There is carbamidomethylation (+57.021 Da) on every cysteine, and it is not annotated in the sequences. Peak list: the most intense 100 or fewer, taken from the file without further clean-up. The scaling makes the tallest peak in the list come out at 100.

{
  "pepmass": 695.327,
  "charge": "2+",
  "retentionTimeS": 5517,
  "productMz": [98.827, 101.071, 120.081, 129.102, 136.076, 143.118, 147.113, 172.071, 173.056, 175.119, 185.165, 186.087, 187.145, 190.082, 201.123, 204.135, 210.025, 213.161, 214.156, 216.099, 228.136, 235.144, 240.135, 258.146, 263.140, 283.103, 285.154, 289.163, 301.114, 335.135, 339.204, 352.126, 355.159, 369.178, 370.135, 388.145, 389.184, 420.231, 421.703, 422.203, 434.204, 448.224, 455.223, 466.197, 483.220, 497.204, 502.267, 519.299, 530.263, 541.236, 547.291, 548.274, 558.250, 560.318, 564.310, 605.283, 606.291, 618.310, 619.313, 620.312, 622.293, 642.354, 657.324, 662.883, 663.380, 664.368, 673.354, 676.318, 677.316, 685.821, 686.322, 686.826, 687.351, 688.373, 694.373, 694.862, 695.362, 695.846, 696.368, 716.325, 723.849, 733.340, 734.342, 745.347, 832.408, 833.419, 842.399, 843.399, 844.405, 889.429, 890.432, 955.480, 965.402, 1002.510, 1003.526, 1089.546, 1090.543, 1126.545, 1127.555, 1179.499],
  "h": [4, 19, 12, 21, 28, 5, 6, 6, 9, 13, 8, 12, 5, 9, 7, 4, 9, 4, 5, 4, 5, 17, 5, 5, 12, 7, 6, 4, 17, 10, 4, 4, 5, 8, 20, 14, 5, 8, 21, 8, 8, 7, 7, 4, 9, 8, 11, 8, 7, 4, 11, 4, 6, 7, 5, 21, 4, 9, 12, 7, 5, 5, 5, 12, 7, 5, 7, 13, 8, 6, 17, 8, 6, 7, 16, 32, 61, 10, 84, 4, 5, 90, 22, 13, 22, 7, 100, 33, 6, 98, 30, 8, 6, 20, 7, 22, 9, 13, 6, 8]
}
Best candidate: DGQSLGVGAGQMNR (high, 90%)
Chemical formula: C54H92N20O21S; Monoisotopic mass: 1388.6467 Da; Matched intensity: 51%; Backbone bonds with an ion: 11 of 13; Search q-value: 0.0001; Observed mass: 1388.639 Da
Fragment assignments:
m/z 175.12: y1
m/z 289.16: y2
m/z 605.28: y5
m/z 676.32: y6
m/z 733.34: y7
m/z 832.41: y8
m/z 889.43: y9
m/z 1002.51: y10
m/z 1089.55: y11
m/z 173.06: b2
m/z 301.11: b3
m/z 388.15: b4
m/z 558.25: b6
m/z 657.32: b7
m/z 842.40: b10
m/z 283.10: b3-H2O
m/z 370.14: b4-H2O
m/z 483.22: b5-H2O
m/z 686.32: precursor-H2O^2
m/z 186.09: GQ internal
m/z 201.12: SL internal
m/z 216.10: QS internal
m/z 228.14: VGA internal
m/z 240.14: SLG-H2O internal
m/z 258.15: SLG internal
m/z 285.15: GVGA internal
m/z 101.07: imm Q
m/z 606.29: y5+i
m/z 677.32: y6+i
m/z 686.83: precursor-H2O^2+i
m/z 734.34: y7+i
m/z 833.42: y8+i
m/z 843.40: b10+i
m/z 844.41: b10+2i
m/z 890.43: y9+i
m/z 1090.54: y11+i

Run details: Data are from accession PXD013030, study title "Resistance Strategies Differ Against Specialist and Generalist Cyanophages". Sample details: organism: Synechococcus; treatment: cyanophage infection. Proteins were digested with trypsin. Instrument: Q Exactive (fragmentation by HCD).